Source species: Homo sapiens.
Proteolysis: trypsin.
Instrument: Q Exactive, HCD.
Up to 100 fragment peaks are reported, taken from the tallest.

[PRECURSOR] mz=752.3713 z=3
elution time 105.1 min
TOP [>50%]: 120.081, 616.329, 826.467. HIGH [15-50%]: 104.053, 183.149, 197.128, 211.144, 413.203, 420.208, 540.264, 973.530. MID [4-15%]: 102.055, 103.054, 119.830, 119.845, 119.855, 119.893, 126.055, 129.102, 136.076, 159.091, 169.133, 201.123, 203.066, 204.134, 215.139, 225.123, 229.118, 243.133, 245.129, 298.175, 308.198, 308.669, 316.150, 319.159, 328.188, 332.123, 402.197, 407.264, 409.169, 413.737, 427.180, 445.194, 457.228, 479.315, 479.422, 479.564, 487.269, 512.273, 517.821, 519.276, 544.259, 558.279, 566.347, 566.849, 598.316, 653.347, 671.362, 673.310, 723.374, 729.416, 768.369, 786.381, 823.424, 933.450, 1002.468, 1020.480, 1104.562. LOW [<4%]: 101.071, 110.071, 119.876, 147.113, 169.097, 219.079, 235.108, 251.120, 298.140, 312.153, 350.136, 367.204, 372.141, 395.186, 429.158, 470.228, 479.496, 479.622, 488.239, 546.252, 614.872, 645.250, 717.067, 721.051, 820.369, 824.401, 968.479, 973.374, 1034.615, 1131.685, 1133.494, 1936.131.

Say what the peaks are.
{"y1+ +K": 147.113, "y2+ +G": 204.134, "y3+ +N[+0.9840]": 319.159, "y4+ +T": 420.208, "y5+ +V": 519.276, "y6+ +P": 616.329, "y6++": 308.669, "y7+ +L": 729.416, "y8+ +P": 826.467, "y8++": 413.737, "y9+ +F": 973.530, "y9++": 487.269, "y10+ +M": 1104.562, "b2+ +EL": 243.133, "b4+ +SD": 445.194, "b5+ +L": 558.279, "b6+ +L": 671.362, "b7+ +D": 786.381, "b8+ +F": 933.450, "b9+ +S": 1020.480, "y1-H2O+": 129.102, "y4-H2O+": 402.197, "y6-H2O+": 598.316, "b2-H2O+": 225.123, "b3-H2O+": 312.153, "b4-H2O+": 427.180, "b5-H2O+": 540.264, "b6-H2O+": 653.347, "b7-H2O+": 768.369, "b9-H2O+": 1002.468, "a1+": 102.055, "a2+": 215.139, "internal PV-CO": 169.133, "internal PL-CO": 183.149, "internal PV": 197.128, "internal LS": 201.123, "internal SD": 203.066, "internal PL": 211.144, "internal SM": 219.079, "internal DL": 229.118, "internal FS": 235.108, "internal FP": 245.129, "internal LSD-H2O": 298.140, "internal PVT": 298.175, "internal PLP": 308.198, "internal LSD": 316.150, "internal DFS-H2O": 332.123, "internal DFS": 350.136, "internal PLPV": 407.264, "internal PVTN[+0.9840]": 413.203, "internal DLLD": 457.228, "internal PVTN[+0.9840]G": 470.228, "immonium M": 104.053, "immonium F": 120.081}

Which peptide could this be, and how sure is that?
{"ELSDLLDFSMMFPLPVTN[+0.9840]GK": "near certain"}

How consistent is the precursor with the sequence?
A theoretical m/z of 752.3707 puts the error at +0.9 ppm.

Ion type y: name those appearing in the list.
y1, y2, y3, y4, y5, y6, y7, y8, y9 and y10.